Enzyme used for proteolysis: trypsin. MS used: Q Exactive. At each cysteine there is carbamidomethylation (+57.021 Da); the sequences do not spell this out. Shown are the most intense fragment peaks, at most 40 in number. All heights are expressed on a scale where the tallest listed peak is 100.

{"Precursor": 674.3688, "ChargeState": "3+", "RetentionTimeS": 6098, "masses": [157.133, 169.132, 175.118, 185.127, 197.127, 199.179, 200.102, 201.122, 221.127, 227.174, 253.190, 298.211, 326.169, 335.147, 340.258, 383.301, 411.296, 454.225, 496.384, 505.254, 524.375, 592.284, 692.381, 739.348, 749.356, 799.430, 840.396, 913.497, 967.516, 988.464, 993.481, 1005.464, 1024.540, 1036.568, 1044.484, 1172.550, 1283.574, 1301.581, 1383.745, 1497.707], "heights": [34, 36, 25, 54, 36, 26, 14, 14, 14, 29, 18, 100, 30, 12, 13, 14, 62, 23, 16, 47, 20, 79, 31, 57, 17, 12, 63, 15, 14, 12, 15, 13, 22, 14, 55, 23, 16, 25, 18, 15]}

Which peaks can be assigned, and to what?
  157.133 a2+
  169.132 PV-CO internal
  175.118 y1+
  185.127 b2+
  197.127 PV internal
  199.179 LL-CO internal
  227.174 LL internal
  298.211 b3+
  326.169 PVE internal
  335.147 y2+
  340.258 LLL internal
  383.301 a4+
  411.296 b4+
  454.225 PVEQ internal
  496.384 a5+
  505.254 y4+
  524.375 b5+
  592.284 y5+
  739.348 y6+
  749.356 y13++
  840.396 y7+
  1044.484 y9+
  1172.550 y10+
  1283.574 y11-H2O+
  1301.581 y11+
  1497.707 y13+

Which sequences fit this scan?
ALLLLPVEQGFTFSGICR [firm, 99%]

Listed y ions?
y1, y2, y4, y5, y6, y7, y9, y10, y11 and y13.

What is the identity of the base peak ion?
The peak at m/z 298.211 belongs to b3+, i.e. the first 3 residues (ALL), charge 1+.

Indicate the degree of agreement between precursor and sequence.
That is an error of +1.5 ppm, since the calculated m/z is 674.3678.

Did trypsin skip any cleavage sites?
None.